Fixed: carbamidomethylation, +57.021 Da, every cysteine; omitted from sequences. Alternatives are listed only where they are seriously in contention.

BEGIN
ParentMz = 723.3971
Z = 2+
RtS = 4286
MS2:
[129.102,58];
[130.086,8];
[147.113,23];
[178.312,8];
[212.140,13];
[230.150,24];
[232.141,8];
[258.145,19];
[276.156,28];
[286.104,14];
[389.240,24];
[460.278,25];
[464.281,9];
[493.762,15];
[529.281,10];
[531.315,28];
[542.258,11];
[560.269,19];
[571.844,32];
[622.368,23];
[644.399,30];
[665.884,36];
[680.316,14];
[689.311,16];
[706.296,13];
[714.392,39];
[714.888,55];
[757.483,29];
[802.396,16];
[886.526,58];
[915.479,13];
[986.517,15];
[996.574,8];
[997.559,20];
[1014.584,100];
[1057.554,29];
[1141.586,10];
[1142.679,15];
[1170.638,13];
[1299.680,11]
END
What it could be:
  N(+0.98)STKQEILAALEK - 99%
Modified residues: deamidation on N1 | Elemental formula: C62H108N16O23 | Calculated mass: 1444.7773 Da | Taxon: Homo sapiens | Observed mass: 1444.780 Da
Interpreted peaks: 1014.584: y9+; 886.526: y8+; 129.102: y1-H2O+; 714.888: p-NH3++; 714.392: p-H2O++; 665.884: y12++; 571.844: y10++; 644.399: y6+; 1057.554: b10+; 757.483: y7+; 531.315: y5+; 276.156: y2+; 460.278: y4+; 389.240: y3+; 230.150: internal TK; 147.113: y1+; 622.368: y11++; 997.559: y9-NH3+; 560.269: b5+; 258.145: y2-H2O+; 802.396: b7+; 689.311: b6+; 986.517: b9+; 493.762: b9++; 1142.679: y10+; 286.104: b3-H2O+; 915.479: b8+; 1170.638: b11+; 212.140: internal TK-H2O; 1299.680: b12+; 542.258: b5-H2O+; 529.281: b10++; 130.086: y1-NH3+; 996.574: y9-H2O+

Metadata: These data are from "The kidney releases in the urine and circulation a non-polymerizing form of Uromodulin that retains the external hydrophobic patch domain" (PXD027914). This sample is of Homo sapiens origin. Sample conditions: method: Orbitrap Fusion Lumos, trypsin digest, EThcD. The protease used was trypsin. For these spectra the fragmentation method was HCD.